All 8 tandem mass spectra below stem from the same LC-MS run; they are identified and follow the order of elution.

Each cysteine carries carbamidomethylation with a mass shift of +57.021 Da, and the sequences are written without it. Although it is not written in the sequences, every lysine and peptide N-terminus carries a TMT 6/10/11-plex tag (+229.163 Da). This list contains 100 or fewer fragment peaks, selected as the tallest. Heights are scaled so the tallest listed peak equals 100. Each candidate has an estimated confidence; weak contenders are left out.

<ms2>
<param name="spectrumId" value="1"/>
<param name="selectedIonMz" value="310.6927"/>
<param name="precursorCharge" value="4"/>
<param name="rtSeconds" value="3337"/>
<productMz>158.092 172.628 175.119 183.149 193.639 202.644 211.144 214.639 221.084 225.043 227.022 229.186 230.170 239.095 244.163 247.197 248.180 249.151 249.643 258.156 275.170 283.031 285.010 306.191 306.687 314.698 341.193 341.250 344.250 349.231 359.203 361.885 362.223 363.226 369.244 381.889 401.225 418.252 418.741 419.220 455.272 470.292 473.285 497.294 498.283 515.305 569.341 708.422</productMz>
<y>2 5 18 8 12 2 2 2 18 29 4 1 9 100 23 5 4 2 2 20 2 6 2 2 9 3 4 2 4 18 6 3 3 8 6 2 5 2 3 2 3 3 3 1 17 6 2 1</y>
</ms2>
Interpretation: REPLPSRR, probability 0.99
Molecular formula: C50[13C]4H95N18[15N]O14
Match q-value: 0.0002
Precursor neutral mass: 1238.742 Da
What each peak is: y1-NH3+ 158.092 | y1+ 175.119 | b1++ 193.639 | intact tag 230.170 | precursor-H2O++++ 306.191 | b3++ 306.687 | y5++ 314.698 | int. PSR 341.193 | b4++ 363.226 | y3-NH3+ 401.225 | y3+ 418.252 | y7-H2O++ 418.741 | b6++ 455.272 | y4-H2O+ 497.294 | b2-NH3+ 498.283 | b4-NH3+ 708.422

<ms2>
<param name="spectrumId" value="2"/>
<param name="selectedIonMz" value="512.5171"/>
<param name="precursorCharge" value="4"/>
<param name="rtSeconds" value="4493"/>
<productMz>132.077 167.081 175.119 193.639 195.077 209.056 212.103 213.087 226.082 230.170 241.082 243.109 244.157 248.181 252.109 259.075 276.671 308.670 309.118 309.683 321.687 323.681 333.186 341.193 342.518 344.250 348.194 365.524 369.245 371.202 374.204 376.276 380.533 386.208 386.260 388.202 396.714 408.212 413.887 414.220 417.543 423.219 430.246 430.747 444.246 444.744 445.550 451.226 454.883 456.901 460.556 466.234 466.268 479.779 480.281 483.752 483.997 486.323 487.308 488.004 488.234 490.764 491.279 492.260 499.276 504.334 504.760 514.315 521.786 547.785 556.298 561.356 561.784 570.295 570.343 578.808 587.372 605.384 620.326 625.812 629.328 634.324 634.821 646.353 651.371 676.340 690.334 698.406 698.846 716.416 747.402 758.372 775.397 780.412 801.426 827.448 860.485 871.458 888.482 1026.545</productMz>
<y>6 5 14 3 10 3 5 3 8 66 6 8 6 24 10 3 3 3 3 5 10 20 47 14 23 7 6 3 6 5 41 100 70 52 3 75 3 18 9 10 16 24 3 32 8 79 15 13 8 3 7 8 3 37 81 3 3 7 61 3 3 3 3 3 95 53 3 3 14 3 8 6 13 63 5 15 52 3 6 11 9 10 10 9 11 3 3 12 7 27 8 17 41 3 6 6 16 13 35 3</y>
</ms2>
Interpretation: RMEELHNQEM(ox)QK, probability 0.99
Molecular formula: C79[13C]8H145N23[15N]2O27S2
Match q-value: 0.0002
Protein: Splicing factor, proline- and glutamine-rich (SFPQ, P23246)
Precursor neutral mass: 2046.039 Da
What each peak is: b1++ 193.639 | intact tag 230.170 | int. NQ 243.109 | y2-NH3++ 244.157 | int. HN 252.109 | b3++ 323.681 | b6+++ 342.518 | y1+ 376.276 | b7+++ 380.533 | b4++ 388.202 | b8+++ 423.219 | b5++ 444.744 | b9+++ 466.234 | y2-H2O+ 486.323 | y2-NH3+ 487.308 | y2+ 504.334 | b6-NH3++ 504.760 | b7-NH3++ 561.784 | b7++ 570.295 | y3-CH4SO+ 587.372 | b8-NH3++ 625.812 | b3-NH3+ 629.328 | b8++ 634.324 | b8++ isotope 634.821 | b3+ 646.353 | y3+ 651.371 | b9-NH3++ 690.334 | b9++ 698.846 | y4-CH4SO+ 716.416 | a4+ 747.402 | b4-NH3+ 758.372 | b4+ 775.397 | y4+ 780.412 | a5+ 860.485 | b5-NH3+ 871.458 | b5+ 888.482

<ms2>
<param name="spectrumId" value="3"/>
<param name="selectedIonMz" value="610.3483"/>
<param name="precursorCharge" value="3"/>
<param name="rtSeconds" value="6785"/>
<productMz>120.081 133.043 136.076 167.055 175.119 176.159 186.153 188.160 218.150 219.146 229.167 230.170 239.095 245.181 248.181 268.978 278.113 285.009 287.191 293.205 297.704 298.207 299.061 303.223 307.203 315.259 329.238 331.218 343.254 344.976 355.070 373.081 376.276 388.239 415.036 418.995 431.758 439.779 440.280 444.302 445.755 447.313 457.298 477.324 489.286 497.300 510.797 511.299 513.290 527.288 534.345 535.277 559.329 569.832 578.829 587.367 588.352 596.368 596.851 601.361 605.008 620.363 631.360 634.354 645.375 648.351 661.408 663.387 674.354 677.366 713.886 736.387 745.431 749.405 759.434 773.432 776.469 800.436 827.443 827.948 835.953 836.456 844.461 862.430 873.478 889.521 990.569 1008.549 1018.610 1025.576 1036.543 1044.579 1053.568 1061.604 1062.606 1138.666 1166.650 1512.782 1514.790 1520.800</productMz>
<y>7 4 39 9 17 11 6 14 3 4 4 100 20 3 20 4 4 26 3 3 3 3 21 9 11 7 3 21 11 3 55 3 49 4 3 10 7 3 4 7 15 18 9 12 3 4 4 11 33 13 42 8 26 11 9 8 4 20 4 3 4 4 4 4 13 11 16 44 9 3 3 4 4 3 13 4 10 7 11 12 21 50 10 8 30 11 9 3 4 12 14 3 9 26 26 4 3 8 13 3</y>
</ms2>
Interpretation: LNRYNYIEGTK, probability 0.90 / LNRNYYIEGTK, probability 0.05
Molecular formula: C77[13C]8H135N19[15N]2O23
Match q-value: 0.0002
Protein: Cytosolic non-specific dipeptidase (CNDP2, Q96KP4)
Precursor neutral mass: 1828.023 Da
What each peak is (first sequence): imm Y 136.076 | intact tag 230.170 | b3++ 307.203 | a1+ 315.259 | b1+ 343.254 | y1+ 376.276 | b5++ 445.755 | b2+ 457.298 | y2+ 477.324 | b6++ 527.288 | y3+ 534.345 | b3-NH3+ 596.368 | y4-H2O+ 645.375 | b8++ 648.351 | y4+ 663.387 | b4-NH3+ 759.434 | b5-NH3+ 873.478 | a6+ 1025.576 | b6-NH3+ 1036.543 | b6+ 1053.568 | b7+ 1166.650

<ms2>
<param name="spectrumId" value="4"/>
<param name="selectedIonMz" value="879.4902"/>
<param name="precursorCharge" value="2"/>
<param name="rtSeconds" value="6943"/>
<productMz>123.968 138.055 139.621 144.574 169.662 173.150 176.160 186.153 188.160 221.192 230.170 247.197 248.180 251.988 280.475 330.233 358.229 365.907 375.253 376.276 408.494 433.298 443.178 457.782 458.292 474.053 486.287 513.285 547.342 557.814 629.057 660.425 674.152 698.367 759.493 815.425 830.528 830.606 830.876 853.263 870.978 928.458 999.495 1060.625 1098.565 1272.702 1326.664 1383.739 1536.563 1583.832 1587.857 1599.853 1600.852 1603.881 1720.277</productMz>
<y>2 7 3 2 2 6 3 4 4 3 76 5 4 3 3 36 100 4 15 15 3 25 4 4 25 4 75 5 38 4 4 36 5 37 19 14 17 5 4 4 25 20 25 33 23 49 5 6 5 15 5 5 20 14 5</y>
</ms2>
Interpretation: QQPDTEAVLNGK, probability 0.99
Molecular formula: C70[13C]8H130N18[15N]2O25
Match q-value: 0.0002
Protein: Methylosome subunit pICln (CLNS1A, P54105)
Precursor neutral mass: 1756.966 Da
What each peak is: intact tag 230.170 | a1+ 330.233 | b1+ 358.229 | y1+ 376.276 | y2+ 433.298 | int. PDTE 443.178 | a2+ 458.292 | b2+ 486.287 | y3+ 547.342 | y4+ 660.425 | b4+ 698.367 | y5+ 759.493 | y6+ 830.528 | precursor-NH3++ 870.978 | b6+ 928.458 | b7+ 999.495 | y8+ 1060.625 | b8+ 1098.565 | y10+ 1272.702 | y11-NH3+ 1383.739

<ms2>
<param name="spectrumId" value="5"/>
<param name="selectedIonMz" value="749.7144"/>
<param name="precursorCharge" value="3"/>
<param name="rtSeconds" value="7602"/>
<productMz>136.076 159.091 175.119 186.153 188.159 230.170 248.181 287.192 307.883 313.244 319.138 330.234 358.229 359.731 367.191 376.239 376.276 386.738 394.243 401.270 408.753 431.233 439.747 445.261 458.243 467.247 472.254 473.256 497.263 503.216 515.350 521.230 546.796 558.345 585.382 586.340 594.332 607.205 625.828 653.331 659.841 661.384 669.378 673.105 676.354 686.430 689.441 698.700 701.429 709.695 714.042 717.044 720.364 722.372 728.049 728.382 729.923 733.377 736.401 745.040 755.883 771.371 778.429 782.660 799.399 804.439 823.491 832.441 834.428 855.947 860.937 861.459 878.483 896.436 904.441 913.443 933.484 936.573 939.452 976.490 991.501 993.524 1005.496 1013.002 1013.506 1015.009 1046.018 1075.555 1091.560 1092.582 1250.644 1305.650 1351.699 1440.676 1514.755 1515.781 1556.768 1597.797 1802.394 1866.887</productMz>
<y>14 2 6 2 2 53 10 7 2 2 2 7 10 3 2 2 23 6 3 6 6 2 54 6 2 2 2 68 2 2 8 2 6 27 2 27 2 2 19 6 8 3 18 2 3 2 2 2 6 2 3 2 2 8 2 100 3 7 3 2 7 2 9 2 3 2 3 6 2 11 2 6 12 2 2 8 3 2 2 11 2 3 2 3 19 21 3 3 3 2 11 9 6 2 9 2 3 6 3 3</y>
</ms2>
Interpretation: GADIM(ox)YTGTVDCWRK, probability 0.99
Molecular formula: C92[13C]8H157N23[15N]2O29S2
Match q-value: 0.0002
Precursor neutral mass: 2246.121 Da
What each peak is: imm Y 136.076 | imm W 159.091 | intact tag 230.170 | b1+ 287.192 | a2+ 330.234 | b2+ 358.229 | y3++ 359.731 | y1+ 376.276 | y4-NH3++ 431.233 | y4++ 439.747 | a3+ 445.261 | b3+ 473.256 | y5++ 497.263 | int. CWR 503.216 | y2-NH3+ 515.350 | y6++ 546.796 | a4+ 558.345 | b4+ 586.340 | y8++ 625.828 | b5-CH4SO+ 669.378 | y9++ 676.354 | y3-NH3+ 701.429 | precursor-CH4SO+++ 728.382 | b5+ 733.377 | b6-CH4SO+ 832.441 | y4-NH3+ 861.459 | y4+ 878.483 | b6+ 896.436 | b7-CH4SO+ 933.484 | y5-NH3+ 976.490 | y5+ 993.524 | y6-NH3+ 1075.555 | b9-CH4SO+ 1091.560 | y6+ 1092.582 | y8+ 1250.644 | b11-CH4SO+ 1305.650 | y9+ 1351.699 | y10+ 1514.755 | y11-CH4SO+ 1597.797

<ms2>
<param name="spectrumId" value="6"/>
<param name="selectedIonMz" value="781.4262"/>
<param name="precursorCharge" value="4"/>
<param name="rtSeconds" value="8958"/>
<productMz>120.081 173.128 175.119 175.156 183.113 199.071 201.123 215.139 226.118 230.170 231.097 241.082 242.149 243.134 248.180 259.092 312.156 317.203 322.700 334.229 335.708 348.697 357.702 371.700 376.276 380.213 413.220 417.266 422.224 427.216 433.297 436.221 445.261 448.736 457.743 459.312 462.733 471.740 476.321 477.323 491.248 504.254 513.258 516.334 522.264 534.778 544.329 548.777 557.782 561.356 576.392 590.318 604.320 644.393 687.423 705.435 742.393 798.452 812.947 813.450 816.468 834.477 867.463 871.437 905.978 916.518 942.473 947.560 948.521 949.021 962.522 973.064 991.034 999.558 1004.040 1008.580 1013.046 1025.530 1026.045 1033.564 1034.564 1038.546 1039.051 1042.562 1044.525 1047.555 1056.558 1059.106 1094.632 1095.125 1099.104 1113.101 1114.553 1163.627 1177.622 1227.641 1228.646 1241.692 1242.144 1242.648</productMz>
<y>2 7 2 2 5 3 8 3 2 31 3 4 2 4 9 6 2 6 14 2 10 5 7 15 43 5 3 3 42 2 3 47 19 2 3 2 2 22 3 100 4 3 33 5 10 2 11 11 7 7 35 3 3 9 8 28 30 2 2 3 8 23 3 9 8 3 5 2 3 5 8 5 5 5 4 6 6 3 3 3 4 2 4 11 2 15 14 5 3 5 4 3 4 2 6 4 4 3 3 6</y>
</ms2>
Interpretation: SQVM(ox)DEATALQLREGLTSIEEVTK, probability 0.90
Molecular formula: C127[13C]8H230N32[15N]2O47S
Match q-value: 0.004
Protein: Plectin (PLEC, Q15149)
Precursor neutral mass: 3121.676 Da
What each peak is: intact tag 230.170 | b1+ 317.203 | y1+ 376.276 | a2+ 417.266 | b2+ 445.261 | y2-H2O+ 459.312 | y2+ 477.323 | a3+ 516.334 | b3+ 544.329 | y3+ 576.392 | y4-H2O+ 687.423 | y4+ 705.435 | b5-CH4SO+ 742.393 | y5-H2O+ 816.468 | y5+ 834.477 | b6-CH4SO+ 871.437 | y14++ 916.518 | b7-CH4SO+ 942.473 | y6+ 947.560 | y15++ 973.064 | y16++ 1008.580 | y17++ 1059.106 | y18++ 1094.632 | y18++ isotope 1095.125 | b9-CH4SO+ 1114.553 | b10-CH4SO+ 1227.641 | b10-CH4SO+ isotope 1228.646

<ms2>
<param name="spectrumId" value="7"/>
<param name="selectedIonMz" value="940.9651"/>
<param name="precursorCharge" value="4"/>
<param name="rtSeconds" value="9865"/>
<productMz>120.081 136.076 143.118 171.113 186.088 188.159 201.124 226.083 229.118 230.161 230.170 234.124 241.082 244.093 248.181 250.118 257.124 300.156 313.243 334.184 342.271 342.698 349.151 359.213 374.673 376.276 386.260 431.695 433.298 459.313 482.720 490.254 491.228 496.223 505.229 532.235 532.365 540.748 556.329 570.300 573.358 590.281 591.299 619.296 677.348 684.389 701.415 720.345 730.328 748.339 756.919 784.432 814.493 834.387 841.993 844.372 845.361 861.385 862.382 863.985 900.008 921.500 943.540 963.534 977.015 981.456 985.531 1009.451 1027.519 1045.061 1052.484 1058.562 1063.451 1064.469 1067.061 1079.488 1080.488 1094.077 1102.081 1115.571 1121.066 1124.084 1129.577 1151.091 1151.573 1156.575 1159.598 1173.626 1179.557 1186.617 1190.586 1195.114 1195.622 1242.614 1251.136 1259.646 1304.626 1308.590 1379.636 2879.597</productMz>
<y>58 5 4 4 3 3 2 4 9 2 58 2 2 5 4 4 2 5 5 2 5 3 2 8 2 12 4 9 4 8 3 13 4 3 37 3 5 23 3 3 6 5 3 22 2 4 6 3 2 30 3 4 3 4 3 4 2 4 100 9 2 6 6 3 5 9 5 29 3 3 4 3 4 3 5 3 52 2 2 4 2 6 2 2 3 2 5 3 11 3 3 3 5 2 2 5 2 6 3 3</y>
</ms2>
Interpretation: EMEENFAVEAANYQDTIGRLQDEIQNM(ox)K, probability 0.90
Molecular formula: C154[13C]8H256N40[15N]2O56S2
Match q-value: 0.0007
Protein: Vimentin (VIM, P08670)
Precursor neutral mass: 3759.831 Da
What each peak is: imm F 120.081 | imm Y 136.076 | int. AV-CO 143.118 | int. AV 171.113 | int. AN 186.088 | int. VE-CO 201.124 | int. EN-H2O 226.083 | int. VE 229.118 | intact tag 230.170 | int. EN 244.093 | int. AAN 257.124 | int. AVE 300.156 | int. ANY 349.151 | b1+ 359.213 | y1+ 376.276 | y2-CH4SO+ 459.313 | b2+ 490.254 | y3-CH4SO+ 573.358 | a3+ 591.299 | b3+ 619.296 | y4-CH4SO+ 701.415 | a4+ 720.345 | b4-H2O+ 730.328 | b4+ 748.339 | y5-CH4SO+ 814.493 | a5+ 834.387 | b5-H2O+ 844.372 | b5-NH3+ 845.361 | b5+ 862.382 | y6-CH4SO+ 943.540 | a6+ 981.456 | b6+ 1009.451 | y7-CH4SO+ 1058.562 | b7-NH3+ 1063.451 | b7+ 1080.488 | b8+ 1179.557 | b9+ 1308.590 | b10+ 1379.636

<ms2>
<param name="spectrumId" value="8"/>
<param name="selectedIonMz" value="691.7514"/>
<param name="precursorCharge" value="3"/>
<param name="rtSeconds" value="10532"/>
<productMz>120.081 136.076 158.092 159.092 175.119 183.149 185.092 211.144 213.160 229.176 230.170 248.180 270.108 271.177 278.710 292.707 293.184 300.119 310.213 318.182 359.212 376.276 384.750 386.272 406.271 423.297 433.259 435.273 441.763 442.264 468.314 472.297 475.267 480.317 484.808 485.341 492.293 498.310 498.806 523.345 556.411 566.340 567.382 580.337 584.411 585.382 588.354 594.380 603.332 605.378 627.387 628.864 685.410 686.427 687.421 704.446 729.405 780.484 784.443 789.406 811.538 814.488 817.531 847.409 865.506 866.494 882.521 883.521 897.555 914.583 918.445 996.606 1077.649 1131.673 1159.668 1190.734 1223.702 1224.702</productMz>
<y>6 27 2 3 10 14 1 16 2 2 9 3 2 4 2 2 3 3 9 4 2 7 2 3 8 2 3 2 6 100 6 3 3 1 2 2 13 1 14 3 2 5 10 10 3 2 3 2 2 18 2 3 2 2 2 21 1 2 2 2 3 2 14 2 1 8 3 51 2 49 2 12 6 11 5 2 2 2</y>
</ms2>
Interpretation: RVVPSDLYPLVLGFLR, probability 0.99
Molecular formula: C96[13C]4H162N23[15N]O23
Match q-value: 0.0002
Protein: Nucleolar and coiled-body phosphoprotein 1 (NOLC1, Q14978)
Precursor neutral mass: 2072.232 Da
What each peak is: imm F 120.081 | imm Y 136.076 | y1-NH3+ 158.092 | y1+ 175.119 | int. PL-CO 183.149 | int. PS 185.092 | int. PL 211.144 | int. LV 213.160 | intact tag 230.170 | y2-NH3+ 271.177 | b3++ 292.707 | int. PSD 300.119 | int. PLV 310.213 | int. LGF 318.182 | b5++ 384.750 | b1+ 386.272 | int. PLVL 423.297 | b6-H2O++ 433.259 | y3+ 435.273 | b6++ 442.264 | b2-NH3+ 468.314 | y4-NH3+ 475.267 | int. PLVLG 480.317 | b2+ 485.341 | y4+ 492.293 | b7++ 498.806 | a3+ 556.411 | b3-NH3+ 567.382 | b8++ 580.337 | b3+ 584.411 | y5-NH3+ 588.354 | y5+ 605.378 | int. PLVLGF 627.387 | b9++ 628.864 | b10++ 685.410 | y6-NH3+ 687.421 | y6+ 704.446 | y7+ 817.531 | b6-H2O+ 865.506 | b6-NH3+ 866.494 | b6+ 883.521 | y8-NH3+ 897.555 | y8+ 914.583 | b7+ 996.606 | y9+ 1077.649 | a8+ 1131.673 | b8+ 1159.668 | y10+ 1190.734

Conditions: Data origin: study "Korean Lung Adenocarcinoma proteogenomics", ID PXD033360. Sample: Homo sapiens. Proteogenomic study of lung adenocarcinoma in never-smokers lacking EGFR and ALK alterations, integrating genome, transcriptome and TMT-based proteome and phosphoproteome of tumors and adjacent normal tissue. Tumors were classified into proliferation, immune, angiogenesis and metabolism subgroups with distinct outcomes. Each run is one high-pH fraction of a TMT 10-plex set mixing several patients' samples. Conditions of this sample: material: lung tissue; clinical group: never-smoker lung adenocarcinoma without EGFR or ALK alteration; extract: tryptic peptides, high-pH reversed-phase fraction, global proteome; fraction: 4. Proteins were cut into peptides with trypsin. Fragmentation by HCD; spectra measured on Q Exactive.